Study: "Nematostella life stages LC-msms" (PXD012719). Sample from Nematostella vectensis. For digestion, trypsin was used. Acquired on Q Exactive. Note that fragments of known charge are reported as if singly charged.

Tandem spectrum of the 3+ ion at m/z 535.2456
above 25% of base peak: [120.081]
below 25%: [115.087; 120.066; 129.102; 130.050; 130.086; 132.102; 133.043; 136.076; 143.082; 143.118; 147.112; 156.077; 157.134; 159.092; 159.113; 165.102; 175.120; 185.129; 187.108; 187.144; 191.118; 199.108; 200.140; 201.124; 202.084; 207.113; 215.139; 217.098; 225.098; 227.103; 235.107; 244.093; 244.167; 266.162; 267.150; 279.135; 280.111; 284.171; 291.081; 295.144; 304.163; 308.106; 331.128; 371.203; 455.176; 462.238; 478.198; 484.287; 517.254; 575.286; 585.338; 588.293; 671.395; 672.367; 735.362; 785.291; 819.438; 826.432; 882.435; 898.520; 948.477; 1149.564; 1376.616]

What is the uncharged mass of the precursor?
From (m/z − 1.00728) × 3 we get 1602.715 Da.

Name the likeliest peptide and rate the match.
1) FC[Carbamidomethyl]FSNEFSTISHK (99%)

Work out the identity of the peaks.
{"imm. F": 120.081, "y1-H2O": 129.102, "y1-NH3": 130.086, "imm. C(cam)": 133.043, "y1": 147.112, "internal TI-CO": 187.144, "internal IS": 201.124, "internal FS-CO": 207.113, "internal TI": 215.139, "internal FS-H2O": 217.098, "internal SH": 225.098, "internal FS": 235.107, "internal NE": 244.093, "y2-H2O": 266.162, "a2": 280.111, "y2": 284.171, "b2": 308.106, "y3": 371.203, "b3": 455.176, "y4": 484.287, "y10^2+": 575.286, "y5": 585.338, "y6": 672.367, "b6": 785.291, "y7": 819.438, "y8": 948.477, "y10": 1149.564}

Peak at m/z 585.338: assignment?
m/z 585.338 is due to y5, that is, the last 5 residues (TISHK), charge 1+.